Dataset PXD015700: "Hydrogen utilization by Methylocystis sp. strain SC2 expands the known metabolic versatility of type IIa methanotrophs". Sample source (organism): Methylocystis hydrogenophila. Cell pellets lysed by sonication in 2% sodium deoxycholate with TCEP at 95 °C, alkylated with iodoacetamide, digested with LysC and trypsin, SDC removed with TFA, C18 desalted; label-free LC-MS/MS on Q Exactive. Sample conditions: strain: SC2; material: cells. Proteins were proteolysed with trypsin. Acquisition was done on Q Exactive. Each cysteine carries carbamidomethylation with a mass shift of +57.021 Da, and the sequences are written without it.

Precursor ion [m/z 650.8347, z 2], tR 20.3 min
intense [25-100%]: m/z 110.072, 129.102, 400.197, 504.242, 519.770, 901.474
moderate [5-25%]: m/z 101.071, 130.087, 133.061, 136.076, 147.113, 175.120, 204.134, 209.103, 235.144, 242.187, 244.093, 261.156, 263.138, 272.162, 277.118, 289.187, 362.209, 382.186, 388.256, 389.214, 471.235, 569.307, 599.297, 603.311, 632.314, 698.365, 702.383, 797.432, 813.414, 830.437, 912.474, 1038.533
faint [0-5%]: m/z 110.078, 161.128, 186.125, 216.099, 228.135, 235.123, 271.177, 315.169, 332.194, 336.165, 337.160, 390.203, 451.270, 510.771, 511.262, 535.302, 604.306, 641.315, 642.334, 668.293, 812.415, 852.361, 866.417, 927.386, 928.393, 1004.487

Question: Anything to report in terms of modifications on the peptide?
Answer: No, nothing to report.

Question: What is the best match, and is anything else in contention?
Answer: YVHAQVVDGQGK
Assignment confidence: 0.99
Other candidates: none close

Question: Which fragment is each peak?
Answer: {"519.770": "y10++", "110.072": "imm(H)", "400.197": "b3", "129.102": "y1-H2O", "901.474": "y9", "504.242": "y5", "235.144": "a2", "204.134": "y2", "389.214": "y4", "209.103": "internal HA", "136.076": "imm(Y)", "603.311": "y6", "147.113": "y1", "830.437": "y8", "263.138": "b2", "471.235": "b4", "1038.533": "y10", "599.297": "b5", "698.365": "b6", "813.414": "y8-NH3", "702.383": "y7", "569.307": "y11++", "797.432": "b7", "101.071": "imm(Q)", "382.186": "b3-H2O", "130.087": "y1-NH3", "186.125": "y2-H2O", "511.262": "y10-NH3++", "228.135": "internal QV", "510.771": "y10-H2O++", "337.160": "internal HAQ", "315.169": "y3-NH3", "332.194": "y3"}

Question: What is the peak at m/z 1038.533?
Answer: m/z 1038.533: y10, the last 10 residues (HAQVVDGQGK), charge 1+.

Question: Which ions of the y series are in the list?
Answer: y1, y2, y3, y4, y5, y6, y7, y8, y9, y10 and y11.

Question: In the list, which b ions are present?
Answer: b2, b3, b4, b5, b6 and b7.

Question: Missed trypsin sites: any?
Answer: Missed sites: 0.